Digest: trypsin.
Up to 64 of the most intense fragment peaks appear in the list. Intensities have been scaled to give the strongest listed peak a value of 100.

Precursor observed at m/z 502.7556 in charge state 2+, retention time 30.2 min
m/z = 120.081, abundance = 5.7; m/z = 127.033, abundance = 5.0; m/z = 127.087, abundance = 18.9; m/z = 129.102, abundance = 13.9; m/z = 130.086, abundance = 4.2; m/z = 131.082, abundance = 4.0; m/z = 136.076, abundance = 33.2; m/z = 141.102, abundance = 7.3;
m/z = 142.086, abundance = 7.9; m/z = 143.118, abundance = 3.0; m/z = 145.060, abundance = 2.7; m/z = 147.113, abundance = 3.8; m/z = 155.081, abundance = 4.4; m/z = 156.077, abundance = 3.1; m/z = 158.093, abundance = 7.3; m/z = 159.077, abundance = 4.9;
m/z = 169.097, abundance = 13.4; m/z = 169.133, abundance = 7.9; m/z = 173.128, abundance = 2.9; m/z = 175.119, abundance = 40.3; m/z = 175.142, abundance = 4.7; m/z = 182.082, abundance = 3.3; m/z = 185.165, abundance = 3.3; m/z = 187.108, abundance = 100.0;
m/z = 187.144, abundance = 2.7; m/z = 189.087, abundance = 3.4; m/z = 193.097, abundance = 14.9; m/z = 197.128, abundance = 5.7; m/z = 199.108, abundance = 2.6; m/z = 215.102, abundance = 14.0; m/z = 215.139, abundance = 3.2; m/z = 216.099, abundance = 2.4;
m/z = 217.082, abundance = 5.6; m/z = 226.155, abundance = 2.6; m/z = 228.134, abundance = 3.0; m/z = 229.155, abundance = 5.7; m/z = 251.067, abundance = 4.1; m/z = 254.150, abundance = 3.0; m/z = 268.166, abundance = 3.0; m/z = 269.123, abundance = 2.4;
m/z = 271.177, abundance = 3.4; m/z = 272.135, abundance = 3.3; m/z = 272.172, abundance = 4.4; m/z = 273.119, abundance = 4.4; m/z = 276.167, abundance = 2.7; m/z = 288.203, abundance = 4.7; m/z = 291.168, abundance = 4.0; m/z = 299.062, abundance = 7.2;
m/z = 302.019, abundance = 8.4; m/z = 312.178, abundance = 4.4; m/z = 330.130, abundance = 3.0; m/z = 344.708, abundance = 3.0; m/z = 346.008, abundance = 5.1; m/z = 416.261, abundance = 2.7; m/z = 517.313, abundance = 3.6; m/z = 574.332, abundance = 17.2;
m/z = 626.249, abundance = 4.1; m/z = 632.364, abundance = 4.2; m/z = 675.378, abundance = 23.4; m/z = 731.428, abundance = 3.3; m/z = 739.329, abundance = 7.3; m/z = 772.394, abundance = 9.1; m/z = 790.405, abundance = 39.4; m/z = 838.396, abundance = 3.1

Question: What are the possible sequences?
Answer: DVDTGTQLR, 99%

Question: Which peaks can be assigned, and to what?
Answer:
| m/z | ion |
|---|---|
| 131.082 | internal-TG-CO |
| 158.093 | y1-NH3 |
| 159.077 | internal-TG |
| 175.119 | y1 |
| 187.108 | a2 |
| 189.087 | internal-DT-CO |
| 215.102 | b2 |
| 217.082 | internal-DT |
| 271.177 | y2-NH3 |
| 288.203 | y2 |
| 330.130 | b3 |
| 416.261 | y3 |
| 517.313 | y4 |
| 574.332 | y5 |
| 675.378 | y6 |
| 772.394 | y7-H2O |
| 790.405 | y7 |

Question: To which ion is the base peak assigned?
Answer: The ion a2 gives the peak at m/z 187.108; it corresponds to the first 2 residues (DV), charge 1+, minus CO.

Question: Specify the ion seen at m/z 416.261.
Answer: Identity of m/z 416.261: y3 - the last 3 residues (QLR), charge 1+.

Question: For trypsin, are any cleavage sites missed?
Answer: The peptide contains none.